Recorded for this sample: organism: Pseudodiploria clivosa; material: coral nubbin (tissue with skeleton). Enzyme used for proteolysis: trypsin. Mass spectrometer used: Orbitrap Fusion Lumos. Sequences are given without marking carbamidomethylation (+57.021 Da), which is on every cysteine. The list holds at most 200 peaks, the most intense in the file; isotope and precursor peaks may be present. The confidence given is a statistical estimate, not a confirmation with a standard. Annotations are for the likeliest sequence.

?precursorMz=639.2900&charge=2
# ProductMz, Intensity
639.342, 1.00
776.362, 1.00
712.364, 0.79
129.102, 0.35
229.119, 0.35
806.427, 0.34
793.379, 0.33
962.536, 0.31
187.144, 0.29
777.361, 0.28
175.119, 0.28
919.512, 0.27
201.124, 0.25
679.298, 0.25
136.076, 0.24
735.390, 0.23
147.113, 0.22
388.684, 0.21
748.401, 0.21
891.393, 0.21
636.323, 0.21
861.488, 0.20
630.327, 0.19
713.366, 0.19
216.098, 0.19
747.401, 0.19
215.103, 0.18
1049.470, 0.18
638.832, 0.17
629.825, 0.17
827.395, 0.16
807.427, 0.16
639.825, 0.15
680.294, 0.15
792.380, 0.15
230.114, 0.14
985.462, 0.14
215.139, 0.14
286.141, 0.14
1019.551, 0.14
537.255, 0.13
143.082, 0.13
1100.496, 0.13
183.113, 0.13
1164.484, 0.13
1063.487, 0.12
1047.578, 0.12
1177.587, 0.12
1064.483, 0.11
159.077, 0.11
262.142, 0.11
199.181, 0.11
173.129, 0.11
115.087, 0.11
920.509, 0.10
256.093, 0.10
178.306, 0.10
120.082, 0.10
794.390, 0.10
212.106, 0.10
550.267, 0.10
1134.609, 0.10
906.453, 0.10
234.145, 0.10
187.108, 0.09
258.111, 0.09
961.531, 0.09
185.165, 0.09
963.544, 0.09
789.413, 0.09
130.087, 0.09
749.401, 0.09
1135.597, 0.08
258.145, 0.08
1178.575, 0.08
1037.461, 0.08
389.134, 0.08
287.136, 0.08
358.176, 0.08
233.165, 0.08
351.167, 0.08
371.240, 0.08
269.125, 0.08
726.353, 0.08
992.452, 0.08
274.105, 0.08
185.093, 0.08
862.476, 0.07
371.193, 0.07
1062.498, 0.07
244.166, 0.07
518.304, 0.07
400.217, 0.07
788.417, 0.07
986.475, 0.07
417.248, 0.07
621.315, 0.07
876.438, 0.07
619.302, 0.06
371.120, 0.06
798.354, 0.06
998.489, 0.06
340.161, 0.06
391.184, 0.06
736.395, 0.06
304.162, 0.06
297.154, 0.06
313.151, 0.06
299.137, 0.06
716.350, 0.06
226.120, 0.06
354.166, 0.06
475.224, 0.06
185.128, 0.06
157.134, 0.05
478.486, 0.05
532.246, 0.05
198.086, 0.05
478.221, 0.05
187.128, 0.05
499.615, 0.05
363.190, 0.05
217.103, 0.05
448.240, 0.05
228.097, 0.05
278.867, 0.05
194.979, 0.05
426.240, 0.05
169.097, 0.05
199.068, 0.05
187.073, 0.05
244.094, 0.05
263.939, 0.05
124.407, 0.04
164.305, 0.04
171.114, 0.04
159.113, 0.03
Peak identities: {"175.119": "y1", "201.124": "a2", "229.119": "b2", "256.093": "int. N[+0.9840]GT-H2O", "258.145": "a3", "274.105": "int. N[+0.9840]GT", "286.141": "b3", "340.161": "y5²⁺", "371.240": "y3-CH4SO", "388.684": "y6²⁺", "389.134": "int. N[+0.9840]GTD", "550.267": "y4", "712.364": "y6-CH4SO", "713.366": "y6-CH4SO 13C", "776.362": "y6", "777.361": "y6 13C", "827.395": "y7-CH4SO", "891.393": "y7", "985.462": "y9-CH4SO", "992.452": "y8", "1049.470": "y9", "1100.496": "y10-CH4SO", "1164.484": "y10"}
Putative peptide: LN[+0.9840]GTDPEDM[+15.9949]IR (almost certain)
Modifications: deamidation on N2 and oxidation on M9
Molecular formula: C51H84N14O22S
Calculated mass: 1276.5605 Da
Precursor mass error: +3.8 ppm
Matched intensity: 28%
Bonds covered: 8 of 10
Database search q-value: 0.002
Residues the ladder does not order: D8-I10